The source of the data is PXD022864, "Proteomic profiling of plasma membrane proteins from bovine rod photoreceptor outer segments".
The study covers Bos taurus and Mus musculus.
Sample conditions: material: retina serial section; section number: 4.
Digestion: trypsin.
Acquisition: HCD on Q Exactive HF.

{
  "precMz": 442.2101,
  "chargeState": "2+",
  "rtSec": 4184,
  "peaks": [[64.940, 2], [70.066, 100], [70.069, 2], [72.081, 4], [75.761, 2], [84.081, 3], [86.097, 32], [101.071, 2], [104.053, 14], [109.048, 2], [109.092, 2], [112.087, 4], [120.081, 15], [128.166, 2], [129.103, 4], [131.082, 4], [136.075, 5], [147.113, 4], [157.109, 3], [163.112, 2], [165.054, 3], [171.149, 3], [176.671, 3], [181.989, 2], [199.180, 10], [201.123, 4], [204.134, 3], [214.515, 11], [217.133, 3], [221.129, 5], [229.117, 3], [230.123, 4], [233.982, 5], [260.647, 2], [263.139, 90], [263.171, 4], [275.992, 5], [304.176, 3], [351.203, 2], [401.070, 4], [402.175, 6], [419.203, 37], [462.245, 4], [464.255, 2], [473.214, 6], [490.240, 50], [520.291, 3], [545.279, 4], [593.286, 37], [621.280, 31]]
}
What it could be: {"RFDAMPF": "75%", "something unlisted": "25%"}
Neutral mass: 882.406 Da
Ions assigned:
  263.139 y2
  304.176 b2
  419.203 b3
  490.240 b4
  621.280 b5
  402.175 b3-NH3
  473.214 b4-NH3
  462.245 a4
  593.286 a5
  70.066 P immonium
  104.053 M immonium
  112.087 R-NH3 immonium
  120.081 F immonium